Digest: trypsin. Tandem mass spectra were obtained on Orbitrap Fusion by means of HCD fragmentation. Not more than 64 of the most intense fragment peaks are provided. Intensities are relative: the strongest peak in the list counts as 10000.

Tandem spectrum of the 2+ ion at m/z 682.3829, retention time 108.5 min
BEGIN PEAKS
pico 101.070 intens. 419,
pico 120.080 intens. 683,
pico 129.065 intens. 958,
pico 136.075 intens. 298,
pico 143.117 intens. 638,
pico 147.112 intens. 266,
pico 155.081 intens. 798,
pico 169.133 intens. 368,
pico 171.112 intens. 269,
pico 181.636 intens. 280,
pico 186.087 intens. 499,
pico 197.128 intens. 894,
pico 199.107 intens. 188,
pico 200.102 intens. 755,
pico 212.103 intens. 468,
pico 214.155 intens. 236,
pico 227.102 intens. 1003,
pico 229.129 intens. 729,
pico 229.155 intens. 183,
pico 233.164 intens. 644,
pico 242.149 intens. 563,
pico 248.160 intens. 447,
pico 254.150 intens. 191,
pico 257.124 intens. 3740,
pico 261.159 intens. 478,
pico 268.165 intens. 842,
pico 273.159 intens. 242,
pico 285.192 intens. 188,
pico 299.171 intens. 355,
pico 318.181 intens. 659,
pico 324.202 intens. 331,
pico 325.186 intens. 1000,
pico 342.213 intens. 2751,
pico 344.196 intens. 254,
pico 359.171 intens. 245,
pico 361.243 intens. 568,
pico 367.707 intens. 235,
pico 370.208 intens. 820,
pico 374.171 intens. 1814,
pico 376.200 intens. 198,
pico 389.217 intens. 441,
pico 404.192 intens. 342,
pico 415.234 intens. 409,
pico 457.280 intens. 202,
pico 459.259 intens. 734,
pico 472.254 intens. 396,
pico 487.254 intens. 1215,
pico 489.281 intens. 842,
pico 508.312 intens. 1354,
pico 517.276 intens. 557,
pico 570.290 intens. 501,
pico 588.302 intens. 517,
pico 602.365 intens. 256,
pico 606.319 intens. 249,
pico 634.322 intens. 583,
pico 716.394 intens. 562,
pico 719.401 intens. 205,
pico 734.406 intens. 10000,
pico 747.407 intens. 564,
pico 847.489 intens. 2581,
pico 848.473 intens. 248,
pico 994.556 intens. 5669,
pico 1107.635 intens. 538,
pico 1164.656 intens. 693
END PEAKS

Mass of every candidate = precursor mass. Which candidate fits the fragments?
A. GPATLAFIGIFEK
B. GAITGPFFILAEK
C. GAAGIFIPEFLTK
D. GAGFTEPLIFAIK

C
In terms of matched b and y ions, the counts are 2 for A, 3 for B, 15 for C and 3 for D.

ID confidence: 0.99
Annotation:
ion	m/z
a2	101.07
imm. F	120.08
b2	129.07
internal GI-CO	143.12
y1	147.11
internal GI	171.11
internal PE-CO	199.11
b3	200.10
internal PE	227.10
a4	229.13
internal IF-CO	233.16
internal AGI	242.15
y2	248.16
b4	257.12
internal IF	261.16
internal GIF	318.18
a5	342.21
y3	361.24
y6 2+	367.71
b5	370.21
internal PEF	374.17
internal AGIF	389.22
internal FIPE	487.25
a6	489.28
y4	508.31
b6	517.28
internal PEFLT	588.30
y6-H2O	716.39
y6	734.41
y7	847.49
y8	994.56
y9	1107.64
y10	1164.66